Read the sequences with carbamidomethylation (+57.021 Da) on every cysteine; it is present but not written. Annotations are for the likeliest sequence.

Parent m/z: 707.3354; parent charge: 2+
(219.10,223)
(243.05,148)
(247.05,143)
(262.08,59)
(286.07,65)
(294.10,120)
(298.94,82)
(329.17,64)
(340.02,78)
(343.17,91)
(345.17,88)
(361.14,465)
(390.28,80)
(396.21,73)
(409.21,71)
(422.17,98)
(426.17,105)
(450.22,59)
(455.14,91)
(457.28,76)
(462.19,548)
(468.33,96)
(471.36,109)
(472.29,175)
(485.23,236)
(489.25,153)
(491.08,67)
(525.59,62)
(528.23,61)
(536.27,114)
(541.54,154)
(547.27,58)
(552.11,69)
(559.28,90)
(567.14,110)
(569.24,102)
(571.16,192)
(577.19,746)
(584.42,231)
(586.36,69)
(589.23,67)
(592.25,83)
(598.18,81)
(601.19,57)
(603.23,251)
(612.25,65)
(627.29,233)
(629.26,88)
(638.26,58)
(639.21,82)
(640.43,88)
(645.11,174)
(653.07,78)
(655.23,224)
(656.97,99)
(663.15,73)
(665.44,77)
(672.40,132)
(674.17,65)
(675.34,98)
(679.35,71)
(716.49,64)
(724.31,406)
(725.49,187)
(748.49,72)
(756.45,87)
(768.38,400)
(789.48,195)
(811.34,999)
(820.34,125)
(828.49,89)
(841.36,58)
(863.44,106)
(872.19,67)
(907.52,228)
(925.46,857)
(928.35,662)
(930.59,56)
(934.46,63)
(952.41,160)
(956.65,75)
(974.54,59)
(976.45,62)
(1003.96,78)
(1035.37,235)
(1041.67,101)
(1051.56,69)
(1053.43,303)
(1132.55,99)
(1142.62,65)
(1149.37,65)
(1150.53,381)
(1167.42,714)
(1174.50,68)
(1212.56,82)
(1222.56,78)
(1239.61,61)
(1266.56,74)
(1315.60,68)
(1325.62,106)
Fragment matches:
mz,ion
219.10,a2
247.05,b2
343.17,b3-H2O or y2-H2O
361.14,y2 or b3
462.19,y3
489.25,b4
577.19,y4
584.42,y9^2
586.36,b5-NH3
603.23,b5
724.31,y5
725.49,y5+i
811.34,y6
820.34,b7-NH3
925.46,y7
934.46,b8-H2O
952.41,b8
1035.37,b9-H2O
1053.43,y8
1149.37,y9-H2O
1167.42,y9
1222.56,b10-NH3
1239.61,b10
Possible sequences:
#1 VFNQNSFDTWR | firm, 99%
Modifications: none
Error: +6.3 ppm
Share of listed intensity explained: 46%
Backbone bonds with an ion: 8 of 10

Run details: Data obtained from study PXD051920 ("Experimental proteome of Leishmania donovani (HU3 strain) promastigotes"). This one is from Leishmania donovani. The sample: strain: HU3; material: promastigote cells; time: mid-logarithmic growth phase; medium: RPMI with 10% fetal bovine serum and hemin. Digestion enzyme: trypsin. Recorded on LTQ Orbitrap Velos. Fragments were measured at unit resolution, so match them within 0.5 m/z.